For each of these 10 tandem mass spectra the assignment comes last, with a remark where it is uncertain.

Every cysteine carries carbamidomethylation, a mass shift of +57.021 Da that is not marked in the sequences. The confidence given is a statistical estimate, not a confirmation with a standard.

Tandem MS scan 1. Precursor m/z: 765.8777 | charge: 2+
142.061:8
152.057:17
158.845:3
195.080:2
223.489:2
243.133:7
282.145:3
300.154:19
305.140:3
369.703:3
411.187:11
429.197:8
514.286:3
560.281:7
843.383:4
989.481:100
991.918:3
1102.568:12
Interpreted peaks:
y8 989.481
y9 1102.568
b3 300.154
b4 429.197
b3-H2O 282.145
b4-H2O 411.187
int(LE) 243.133
Hits:
1. EGLELPETEEEKK | 90%
PTMs: none | Bonds covered: 3 of 12 | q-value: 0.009 | Protein match: Heat shock protein 90 (hsp-90, Q18688) | Residues whose order the peaks leave open: E1-L3, P6-K13

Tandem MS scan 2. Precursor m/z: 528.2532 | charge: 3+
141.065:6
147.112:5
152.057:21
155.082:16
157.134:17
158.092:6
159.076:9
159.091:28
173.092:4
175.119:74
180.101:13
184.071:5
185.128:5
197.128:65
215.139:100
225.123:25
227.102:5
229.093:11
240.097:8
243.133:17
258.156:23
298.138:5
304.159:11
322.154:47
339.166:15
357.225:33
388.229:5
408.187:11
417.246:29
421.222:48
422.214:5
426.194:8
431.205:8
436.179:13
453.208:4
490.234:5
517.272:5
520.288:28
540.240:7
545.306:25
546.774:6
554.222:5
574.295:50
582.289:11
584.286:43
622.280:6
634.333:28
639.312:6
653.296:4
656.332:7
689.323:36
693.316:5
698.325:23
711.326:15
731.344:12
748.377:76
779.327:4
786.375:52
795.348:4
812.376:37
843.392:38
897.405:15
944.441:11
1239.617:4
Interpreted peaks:
y1 175.119
y3 388.229
y4 517.272
y5 574.295
y6 689.323
y7 786.375
y8 843.392
y9 944.441
b2 155.082
b5 426.194
b6 540.240
b7 639.312
y1-NH3 158.092
b5-H2O 408.187
b7-NH3 622.280
int(PEA) 298.138
int(PEAANV) 582.289
Hits:
1. GPEAANVTGPDGENVR | 99%
PTMs: none | Bonds covered: 11 of 15 | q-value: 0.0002 | Protein match: CSD domain-containing protein (cey-4, G5EDV3) | Residues whose order the peaks leave open: G1-P2, E3-A5, N14-V15

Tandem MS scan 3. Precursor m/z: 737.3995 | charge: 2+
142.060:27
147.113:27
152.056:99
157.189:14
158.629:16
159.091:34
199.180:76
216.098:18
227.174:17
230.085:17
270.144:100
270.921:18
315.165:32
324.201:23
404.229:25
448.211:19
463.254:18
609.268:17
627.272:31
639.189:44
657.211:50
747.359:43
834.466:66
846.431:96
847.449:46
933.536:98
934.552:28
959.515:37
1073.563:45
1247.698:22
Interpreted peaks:
y4 448.211
y7 747.359
y8 846.431
y9 959.515
y10 1073.563
b3-H2O 270.144
int(AGS) 216.098
Hits:
1. SSILNLVDLAGSER | 90%
PTMs: none | Bonds covered: 5 of 13 | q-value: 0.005 | Residues whose order the peaks leave open: S1-L4, D8-A10, G11-R14

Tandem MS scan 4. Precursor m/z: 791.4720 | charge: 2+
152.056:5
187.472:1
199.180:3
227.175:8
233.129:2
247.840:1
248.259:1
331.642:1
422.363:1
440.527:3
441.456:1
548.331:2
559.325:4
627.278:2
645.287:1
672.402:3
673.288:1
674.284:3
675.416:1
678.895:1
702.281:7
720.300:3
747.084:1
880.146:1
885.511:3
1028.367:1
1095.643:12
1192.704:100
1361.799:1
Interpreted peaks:
y5 559.325
y6 672.402
y8 885.511
y10 1095.643
y10++ 548.331
y11 1192.704
b2 227.175
a2 199.180
Hits:
1. LIYPPINVLPSLSR | 90%
PTMs: none | Bonds covered: 6 of 13 | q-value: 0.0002 | Protein match: V-type proton ATPase subunit B 1 (vha-12, Q19626) | Residues whose order the peaks leave open: P5-I6, N7-V8, P10-R14

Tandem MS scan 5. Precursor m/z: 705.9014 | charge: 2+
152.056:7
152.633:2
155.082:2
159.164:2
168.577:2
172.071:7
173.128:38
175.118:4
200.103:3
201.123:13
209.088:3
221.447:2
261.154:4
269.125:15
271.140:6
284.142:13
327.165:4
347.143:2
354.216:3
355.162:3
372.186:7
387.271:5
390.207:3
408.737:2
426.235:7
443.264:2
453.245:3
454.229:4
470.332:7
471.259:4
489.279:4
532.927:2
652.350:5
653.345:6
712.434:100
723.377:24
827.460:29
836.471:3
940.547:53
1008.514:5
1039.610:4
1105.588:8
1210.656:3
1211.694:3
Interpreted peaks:
y1 175.118
y3 387.271
y6 712.434
y7 827.460
y8 940.547
y9 1039.610
b2 201.123
b4 372.186
b5 471.259
b4-NH3 355.162
b5-H2O 453.245
b5-NH3 454.229
b11-H2O 1105.588
a2 173.128
int(GN) 172.071
int(GNV) 271.140
Hits:
1. SLGNVIDPLDVIR | 99%
PTMs: none | Bonds covered: 7 of 12 | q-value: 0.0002 | Protein match: Valine--tRNA ligase (glp-4, Q9U1Q4) | Residues whose order the peaks leave open: S1-L2, G3-N4, P8-D10, V11-I12

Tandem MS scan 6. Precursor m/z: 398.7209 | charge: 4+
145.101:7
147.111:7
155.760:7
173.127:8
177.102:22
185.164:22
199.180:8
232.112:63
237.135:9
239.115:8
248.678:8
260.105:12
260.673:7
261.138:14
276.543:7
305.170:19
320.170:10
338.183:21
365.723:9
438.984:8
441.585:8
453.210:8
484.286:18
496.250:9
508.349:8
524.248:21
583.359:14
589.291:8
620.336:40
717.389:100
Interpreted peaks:
y1 147.111
y4 484.286
y5 583.359
b3 338.183
b4 453.210
b5 524.248
b3-H2O 320.170
a2 173.127
a5 496.250
Hits:
1. SLHDALCVLVTHVK | 90%
PTMs: only the fixed ones | Bonds covered: 6 of 13 | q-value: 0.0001 | Protein match: T-complex protein 1 subunit beta (cct-2, P47207) | Residues whose order the peaks leave open: S1-H3, L6-L9, T11-V13

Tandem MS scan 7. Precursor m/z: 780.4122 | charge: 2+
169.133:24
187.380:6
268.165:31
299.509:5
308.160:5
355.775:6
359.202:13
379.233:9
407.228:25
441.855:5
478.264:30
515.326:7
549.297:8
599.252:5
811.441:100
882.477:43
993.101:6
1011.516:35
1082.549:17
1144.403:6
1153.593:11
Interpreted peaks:
y3 359.202
y9 811.441
y10 882.477
y11 1011.516
y12 1082.549
y13 1153.593
b3 308.160
b4 407.228
b5 478.264
b6 549.297
a4 379.233
int(PVA) 268.165
Hits:
1. (pyro)-QVPVAAEAPAAAAAPSR | 90%
PTMs: cyclisation to pyroglutamate on the N-terminus | Bonds covered: 7 of 16 | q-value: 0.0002 | Protein match: MATH domain-containing protein (pqn-87, G2HK03) | Residues whose order the peaks leave open: Q1-P3, P9-A14, P15-R17

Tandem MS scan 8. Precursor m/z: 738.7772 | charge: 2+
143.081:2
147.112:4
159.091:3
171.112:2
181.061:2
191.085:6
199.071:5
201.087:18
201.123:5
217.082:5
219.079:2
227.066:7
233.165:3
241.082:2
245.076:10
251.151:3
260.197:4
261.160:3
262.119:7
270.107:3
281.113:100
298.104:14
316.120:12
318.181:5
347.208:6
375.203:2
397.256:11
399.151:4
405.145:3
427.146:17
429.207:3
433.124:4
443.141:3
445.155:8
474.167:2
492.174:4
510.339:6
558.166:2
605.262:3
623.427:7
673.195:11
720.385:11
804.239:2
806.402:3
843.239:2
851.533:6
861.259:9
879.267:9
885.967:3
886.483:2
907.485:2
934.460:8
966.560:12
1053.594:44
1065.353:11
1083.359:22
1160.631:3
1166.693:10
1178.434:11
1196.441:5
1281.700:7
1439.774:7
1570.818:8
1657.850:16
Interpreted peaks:
y2 281.113
b8 879.267
b10 1083.359
b11 1196.441
b2-H2O 241.082
b4-H2O 443.141
b5-H2O 558.166
b6-H2O 673.195
b7-H2O 804.239
b8-H2O 861.259
b10-H2O 1065.353
b11-H2O 1178.434
int(GFG) 262.119
int(FGL) 318.181
int(GFGL) 375.203
int(SDDD) 433.124
Hits:
1. EESDDDMGFGLFD | 90%
PTMs: none | Bonds covered: 3 of 12 | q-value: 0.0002 | Residues whose order the peaks leave open: E1-G8, F9-G10, F12-D13

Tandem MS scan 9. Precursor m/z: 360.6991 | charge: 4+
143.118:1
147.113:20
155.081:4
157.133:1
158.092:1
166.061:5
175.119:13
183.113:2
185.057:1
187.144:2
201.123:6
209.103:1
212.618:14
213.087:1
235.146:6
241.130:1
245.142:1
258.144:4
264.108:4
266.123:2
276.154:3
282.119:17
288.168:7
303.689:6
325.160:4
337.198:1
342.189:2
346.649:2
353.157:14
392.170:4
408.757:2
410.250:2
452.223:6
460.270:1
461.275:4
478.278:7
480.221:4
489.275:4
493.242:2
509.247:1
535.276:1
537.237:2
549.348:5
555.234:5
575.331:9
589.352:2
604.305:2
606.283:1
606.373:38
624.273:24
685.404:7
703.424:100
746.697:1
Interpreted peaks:
y1 147.113
y4 549.348
y5 606.373
y5++ 303.689
y6 703.424
y6+++ 235.146
y7++ 408.757
b3 282.119
b4 353.157
b5 452.223
b6 509.247
b7 624.273
b3-H2O 264.108
a4 325.160
int(PG) 155.081
int(HA) 209.103
int(GHA) 266.123
int(PGVR) 410.250
Hits:
1. SGHAVGDIPGVRFK | 99%
PTMs: none | Bonds covered: 9 of 13 | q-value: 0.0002 | Protein match: Small ribosomal subunit protein uS12 (rps-23, Q19877) | Residues whose order the peaks leave open: S1-H3, V11-F13

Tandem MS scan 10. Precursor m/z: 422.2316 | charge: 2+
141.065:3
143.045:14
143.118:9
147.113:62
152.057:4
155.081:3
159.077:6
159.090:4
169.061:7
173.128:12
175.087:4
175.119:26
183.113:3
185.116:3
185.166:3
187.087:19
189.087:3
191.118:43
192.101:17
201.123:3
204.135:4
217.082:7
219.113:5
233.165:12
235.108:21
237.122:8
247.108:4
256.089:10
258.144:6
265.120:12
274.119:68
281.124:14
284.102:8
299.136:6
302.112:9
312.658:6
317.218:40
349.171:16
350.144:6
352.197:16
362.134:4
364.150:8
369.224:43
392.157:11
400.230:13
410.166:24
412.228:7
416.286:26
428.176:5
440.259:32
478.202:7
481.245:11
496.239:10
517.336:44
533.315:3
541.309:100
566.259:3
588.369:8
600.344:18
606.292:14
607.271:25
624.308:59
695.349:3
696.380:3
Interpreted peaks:
y1 147.113
y3 317.218
y4 416.286
y5 517.336
y6 588.369
b2 169.061
b3 256.089
b5 428.176
b5-H2O 410.166
b7-H2O 566.259
a2 141.065
int(TVG) 258.144
Hits:
1. (pyro)-QGSATVGIK | 80%

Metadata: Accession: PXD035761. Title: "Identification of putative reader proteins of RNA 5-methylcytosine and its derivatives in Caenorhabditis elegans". The biological source of the sample is Caenorhabditis elegans. Proteins were cut into peptides with trypsin. The spectra were recorded on Q Exactive. The peak lists were processed by MaxQuant, which moves fragments of known charge to their 1+ m/z.